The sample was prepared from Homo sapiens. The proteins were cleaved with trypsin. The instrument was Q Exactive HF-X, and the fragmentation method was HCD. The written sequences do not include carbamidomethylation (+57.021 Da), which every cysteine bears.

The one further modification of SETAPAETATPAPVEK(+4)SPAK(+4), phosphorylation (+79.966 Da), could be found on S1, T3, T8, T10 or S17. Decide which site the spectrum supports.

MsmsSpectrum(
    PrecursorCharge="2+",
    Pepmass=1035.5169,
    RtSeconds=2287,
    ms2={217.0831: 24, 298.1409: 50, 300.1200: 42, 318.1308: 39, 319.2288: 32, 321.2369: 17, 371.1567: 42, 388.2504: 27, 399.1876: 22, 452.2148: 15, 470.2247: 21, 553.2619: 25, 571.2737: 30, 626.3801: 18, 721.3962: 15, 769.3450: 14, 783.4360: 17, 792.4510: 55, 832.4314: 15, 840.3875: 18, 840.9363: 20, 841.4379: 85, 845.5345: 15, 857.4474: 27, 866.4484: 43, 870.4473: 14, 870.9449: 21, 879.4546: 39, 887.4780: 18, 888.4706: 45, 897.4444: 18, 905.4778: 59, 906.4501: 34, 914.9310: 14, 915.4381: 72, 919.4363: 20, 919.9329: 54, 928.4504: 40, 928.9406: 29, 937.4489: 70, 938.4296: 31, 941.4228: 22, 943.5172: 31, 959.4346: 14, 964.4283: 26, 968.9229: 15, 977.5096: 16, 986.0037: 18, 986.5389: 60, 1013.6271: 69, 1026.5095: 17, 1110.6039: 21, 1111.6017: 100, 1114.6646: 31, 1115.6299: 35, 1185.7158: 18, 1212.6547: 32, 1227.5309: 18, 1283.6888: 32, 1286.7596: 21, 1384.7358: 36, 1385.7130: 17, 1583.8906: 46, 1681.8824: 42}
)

On the basis of y_8 at 943.5172, b_10 at 959.4346 and y_10 at 1111.6017, the site that fits is S17, not T10. For y_10 at 1111.6017, y_11 at 1212.6547 and y_12 at 1283.6888, S17 gives a match and placement on T8 gives none. The assignment to S17 agrees with y_16++ at 841.4379, y_10 at 1111.6017 and y_16 at 1681.8824, while the assignment to T3 does not. Modified at S17: SETAPAETATPAPVEK(+4)S(ph)PAK(+4).

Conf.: almost certain, 99%
Explained peaks:
217.0831 → b_2
298.1409 → int PAE
300.1200 → b_3-H2O
318.1308 → b_3
319.2288 → y_3
371.1567 → b_4-H2O
388.2504 → y_4-H3PO4
399.1876 → int ETAP
470.2247 → int PAETA
571.2737 → int PAETAT
626.3801 → int PAPVEK(+4)
769.3450 → b_8-H2O
792.4510 → y_16-H3PO4++
832.4314 → y_16-H2O++
841.4379 → y_16++
845.5345 → y_8-H3PO4
941.4228 → b_10-H2O
943.5172 → y_8
959.4346 → b_10
986.5389 → p-H3PO4++
1013.6271 → y_10-H3PO4
1026.5095 → p-H2O++
1111.6017 → y_10
1114.6646 → y_11-H3PO4
1185.7158 → y_12-H3PO4
1212.6547 → y_11
1283.6888 → y_12
1286.7596 → y_13-H3PO4
1384.7358 → y_13
1583.8906 → y_16-H3PO4
1681.8824 → y_16